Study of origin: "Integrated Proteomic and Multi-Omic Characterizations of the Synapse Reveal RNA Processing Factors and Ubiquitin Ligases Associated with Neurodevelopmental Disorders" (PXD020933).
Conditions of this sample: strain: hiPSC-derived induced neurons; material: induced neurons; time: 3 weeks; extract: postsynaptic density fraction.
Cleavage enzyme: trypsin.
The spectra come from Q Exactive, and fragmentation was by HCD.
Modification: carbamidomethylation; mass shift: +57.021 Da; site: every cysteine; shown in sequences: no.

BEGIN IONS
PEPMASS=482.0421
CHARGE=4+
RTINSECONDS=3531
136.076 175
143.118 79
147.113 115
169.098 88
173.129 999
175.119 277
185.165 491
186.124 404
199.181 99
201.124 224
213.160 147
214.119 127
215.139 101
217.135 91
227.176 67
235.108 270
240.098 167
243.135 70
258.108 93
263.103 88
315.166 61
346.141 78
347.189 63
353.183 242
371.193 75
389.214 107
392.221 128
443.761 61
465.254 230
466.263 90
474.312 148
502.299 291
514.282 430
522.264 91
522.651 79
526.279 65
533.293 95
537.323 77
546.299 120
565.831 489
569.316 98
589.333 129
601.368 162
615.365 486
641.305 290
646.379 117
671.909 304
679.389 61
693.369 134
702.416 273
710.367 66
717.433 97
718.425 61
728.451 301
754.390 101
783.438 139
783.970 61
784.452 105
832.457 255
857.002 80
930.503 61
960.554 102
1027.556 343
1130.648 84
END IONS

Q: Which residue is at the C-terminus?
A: The residue is arginine (R).

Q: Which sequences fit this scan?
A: VIEQLLVGLKDKDTVVR
Confidence in the match: 0.99

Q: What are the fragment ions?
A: {"y1": 175.119, "a2": 185.165, "b2": 213.160, "internal IEQ-H2O": 353.183, "internal IEQ": 371.193, "y4": 474.312, "y9++": 537.323, "y10++": 565.831, "y5": 589.333, "y11++": 615.365, "y12++": 671.909, "y6": 717.433, "y13++": 728.451, "y14-NH3++": 783.970, "y7": 832.457, "y15++": 857.002, "y8": 960.554, "y10": 1130.648}
Likely also present: TVNVPFHLALSDK [z=3] - y1 147.113, b2 201.124, b3 315.166, y5 533.293, y6 646.379, y7 783.438, y8 930.503, y9 1027.556